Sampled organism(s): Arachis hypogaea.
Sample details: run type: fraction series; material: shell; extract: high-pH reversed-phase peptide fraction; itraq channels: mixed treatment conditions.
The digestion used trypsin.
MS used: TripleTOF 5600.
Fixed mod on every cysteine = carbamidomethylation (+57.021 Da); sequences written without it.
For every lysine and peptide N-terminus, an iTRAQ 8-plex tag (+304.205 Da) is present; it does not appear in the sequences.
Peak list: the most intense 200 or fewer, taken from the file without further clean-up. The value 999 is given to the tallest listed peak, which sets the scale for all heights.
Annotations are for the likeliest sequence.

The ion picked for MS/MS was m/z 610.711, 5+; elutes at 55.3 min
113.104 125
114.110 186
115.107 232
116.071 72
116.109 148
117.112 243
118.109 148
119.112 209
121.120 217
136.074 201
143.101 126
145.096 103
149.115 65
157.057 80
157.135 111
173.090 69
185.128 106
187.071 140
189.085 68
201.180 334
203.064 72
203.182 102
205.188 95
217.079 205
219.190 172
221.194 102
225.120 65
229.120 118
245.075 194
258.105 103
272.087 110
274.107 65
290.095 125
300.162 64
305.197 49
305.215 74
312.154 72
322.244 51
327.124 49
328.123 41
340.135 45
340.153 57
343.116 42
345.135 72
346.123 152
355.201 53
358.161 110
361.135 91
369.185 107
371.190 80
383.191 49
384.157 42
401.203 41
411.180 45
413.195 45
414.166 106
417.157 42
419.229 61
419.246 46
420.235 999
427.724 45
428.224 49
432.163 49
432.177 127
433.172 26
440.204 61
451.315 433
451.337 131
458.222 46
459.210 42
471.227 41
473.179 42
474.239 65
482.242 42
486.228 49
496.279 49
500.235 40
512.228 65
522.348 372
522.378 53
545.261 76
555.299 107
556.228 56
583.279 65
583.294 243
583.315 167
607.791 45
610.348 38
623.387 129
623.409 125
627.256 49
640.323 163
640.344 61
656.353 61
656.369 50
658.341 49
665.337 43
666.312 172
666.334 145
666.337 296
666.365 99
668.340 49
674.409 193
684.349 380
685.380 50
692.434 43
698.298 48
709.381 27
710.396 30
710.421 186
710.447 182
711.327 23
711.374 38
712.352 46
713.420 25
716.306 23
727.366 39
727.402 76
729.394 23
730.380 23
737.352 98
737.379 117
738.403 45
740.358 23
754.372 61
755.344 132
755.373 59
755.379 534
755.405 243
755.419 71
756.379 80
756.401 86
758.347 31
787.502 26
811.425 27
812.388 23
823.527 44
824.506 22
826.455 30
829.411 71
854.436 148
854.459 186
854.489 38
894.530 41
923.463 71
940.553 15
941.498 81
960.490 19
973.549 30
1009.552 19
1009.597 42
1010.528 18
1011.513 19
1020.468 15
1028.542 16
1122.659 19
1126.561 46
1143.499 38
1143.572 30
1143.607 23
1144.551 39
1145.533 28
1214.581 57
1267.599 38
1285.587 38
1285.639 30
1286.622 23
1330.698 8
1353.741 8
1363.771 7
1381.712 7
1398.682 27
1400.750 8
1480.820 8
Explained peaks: {"451.315": "y1 +K", "522.348": "y2 +A", "623.409": "y3 +T", "710.447": "y4 +S", "823.527": "y5 +L", "894.530": "y6 +A", "1009.597": "y7 +D", "1122.659": "y8 +L", "826.455": "y13²⁺", "1011.513": "y17²⁺", "420.235": "b1 +D", "583.294": "b2 +Y", "684.349": "b3 +T", "755.379": "b4 +A", "854.459": "b5 +V", "941.498": "b6 +S", "1028.542": "b7 +S", "1143.572": "b8 +D", "1214.581": "b9 +A", "1285.639": "b10 +A", "1398.682": "b11 +L", "692.434": "y4-H2O", "496.279": "y7-H2O²⁺", "666.337": "b3-H2O", "737.379": "b4-H2O", "923.463": "b6-H2O", "1010.528": "b7-H2O", "1267.599": "b10-H2O", "555.299": "a2", "656.353": "a3", "258.105": "DAA internal", "272.087": "SSD-H2O internal", "274.107": "SDA internal", "290.095": "SSD internal", "340.153": "DEL-H2O internal", "345.135": "SDAA internal", "346.123": "TDE internal", "358.161": "DEL internal", "361.135": "SSDA internal", "371.190": "DAAL internal", "401.203": "LATD internal", "417.157": "ATDE internal", "459.210": "TDEL internal", "473.179": "DELD internal", "136.074": "imm(Y)", "305.215": "cleaved tag", "113.104": "reporter", "114.110": "reporter", "115.107": "reporter", "116.109": "reporter", "117.112": "reporter", "118.109": "reporter", "119.112": "reporter", "121.120": "reporter", "756.379": "b4 13C", "1286.622": "b10 13C"}
Best candidate: DYTAVSSDAALLATDELDALSTAK (0.90)
Explained intensity: 49% | Cleavages seen: 19 of 23 | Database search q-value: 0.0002 | Protein match: Xaa-Pro aminopeptidase P (Ahy_B05g079414, A0A444Z9S5) | Observed mass: 3048.519 Da